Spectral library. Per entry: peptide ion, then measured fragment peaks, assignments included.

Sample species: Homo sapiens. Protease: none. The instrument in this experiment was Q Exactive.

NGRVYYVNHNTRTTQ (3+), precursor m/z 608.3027
136.076[4] (immonium Y)
147.076[3] (y1)
590.296[5]
591.327[6]
602.301[4] (parent-H2O³⁺)
606.319[10] (y5)
703.332[2] (y6-NH3)
720.362[27] (y6)
725.374[5] (a6)
753.366[20] (b6)
824.438[4] (a7)
824.916[2]
825.426[3]
852.434[13] (b7)
857.421[24] (y7)
869.463[8]
919.399[4]
937.415[8]
954.428[4] (y8-NH3)
966.477[27] (b8)
971.463[18] (y8)
1058.521[3]
1070.527[3] (y9)
1075.539[5] (a9)
1086.515[2] (b9-NH3)
1103.534[6] (b9)
1197.633[4]
1218.579[3]
1474.733[3] (b12)
1495.729[2] (y12)
1632.804[4]
1641.792[2]
1659.801[4] (b14-NH3)
1676.817[10] (b14)
1694.834[6]
1761.843[6]
1777.867[3]
1787.843[16]
1805.867[100]
1822.889[89] (parent)
P(correct): 0.99